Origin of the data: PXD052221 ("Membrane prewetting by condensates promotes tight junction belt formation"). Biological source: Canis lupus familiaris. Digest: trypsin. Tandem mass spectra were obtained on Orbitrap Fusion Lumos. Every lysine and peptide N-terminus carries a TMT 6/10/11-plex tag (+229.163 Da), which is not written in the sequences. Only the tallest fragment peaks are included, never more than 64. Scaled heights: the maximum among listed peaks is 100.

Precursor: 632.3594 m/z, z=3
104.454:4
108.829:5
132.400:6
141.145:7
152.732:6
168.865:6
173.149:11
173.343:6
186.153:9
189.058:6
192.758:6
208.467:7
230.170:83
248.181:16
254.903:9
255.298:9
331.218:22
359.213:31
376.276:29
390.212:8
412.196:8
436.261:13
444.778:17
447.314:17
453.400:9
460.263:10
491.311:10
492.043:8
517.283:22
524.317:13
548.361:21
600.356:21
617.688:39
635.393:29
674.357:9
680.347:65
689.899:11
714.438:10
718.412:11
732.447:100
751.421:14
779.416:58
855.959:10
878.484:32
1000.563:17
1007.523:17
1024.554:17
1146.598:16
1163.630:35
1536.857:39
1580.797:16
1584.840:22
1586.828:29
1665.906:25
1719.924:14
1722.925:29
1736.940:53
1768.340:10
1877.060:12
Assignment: ETGYVVERPSTAK
Estimated probability: 99%
PTMs: only the fixed ones | Bond coverage: 12 of 12 | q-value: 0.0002 | Source protein: BCL2 associated transcription factor 1 (BCLAF1, A0A8C0PW16) | Position in protein: 463-475 | Order taken from the database: none
Labelled peaks:
cleaved tag: 230.170
a1: 331.218
b1: 359.213
y1: 376.276
y6-NH3²⁺: 436.261
y6²⁺: 444.778
y2: 447.314
b2: 460.263
b3: 517.283
y3: 548.361
y4: 635.393
b10²⁺: 674.357
b4: 680.347
y10²⁺: 689.899
y5-H2O: 714.438
y11²⁺: 718.412
y5: 732.447
a5: 751.421
b5: 779.416
b6: 878.484
y7-NH3: 1000.563
b7: 1007.523
b8-NH3: 1146.598
b8: 1163.630
y12: 1536.857